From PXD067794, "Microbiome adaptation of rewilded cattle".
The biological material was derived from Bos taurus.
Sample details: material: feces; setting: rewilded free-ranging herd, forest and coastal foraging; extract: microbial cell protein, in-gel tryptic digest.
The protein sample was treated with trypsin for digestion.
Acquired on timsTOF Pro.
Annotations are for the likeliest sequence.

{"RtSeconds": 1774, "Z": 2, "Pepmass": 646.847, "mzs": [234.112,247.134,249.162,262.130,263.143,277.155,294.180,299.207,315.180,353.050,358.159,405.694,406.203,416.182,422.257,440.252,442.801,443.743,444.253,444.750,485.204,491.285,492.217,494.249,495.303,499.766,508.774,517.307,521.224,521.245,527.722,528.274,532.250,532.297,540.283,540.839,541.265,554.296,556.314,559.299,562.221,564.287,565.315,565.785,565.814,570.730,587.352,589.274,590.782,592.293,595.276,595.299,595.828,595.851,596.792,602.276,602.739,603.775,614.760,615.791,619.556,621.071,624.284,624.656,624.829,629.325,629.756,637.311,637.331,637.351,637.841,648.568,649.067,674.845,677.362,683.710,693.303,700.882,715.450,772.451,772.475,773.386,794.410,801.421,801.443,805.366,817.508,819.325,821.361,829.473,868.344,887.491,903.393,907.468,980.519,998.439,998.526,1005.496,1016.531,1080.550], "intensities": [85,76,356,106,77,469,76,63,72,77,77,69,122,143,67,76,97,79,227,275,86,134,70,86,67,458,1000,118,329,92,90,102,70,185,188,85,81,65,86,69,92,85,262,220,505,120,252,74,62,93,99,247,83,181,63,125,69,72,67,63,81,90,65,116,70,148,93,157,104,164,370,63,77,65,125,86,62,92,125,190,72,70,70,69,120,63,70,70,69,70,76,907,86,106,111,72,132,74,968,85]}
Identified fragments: a2 249.162; b2 277.155; y5++ 294.180; internal LEN[Deamidated] 358.159; b3 406.203; internal N[Deamidated]GKD 416.182; y8++ 444.253; b9-H2O++ 494.249; y9-H2O++ 499.766; y9++ 508.774; b4 521.224; y10-H2O++ 556.314; y10++ 565.315; y5 587.352; parent-H2O++ 637.841; y6 715.450; y7 772.475; b7 821.361; y8 887.491; y9-H2O 998.526; b9 1005.496; y9 1016.531
Match: YLEN[Deamidated]GKDALLR, probability 0.99
Monoisotopic mass: 1291.6772 Da | Intensity explained: 45% | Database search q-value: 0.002 | Residues whose order the peaks leave open: A8-L9, L10-R11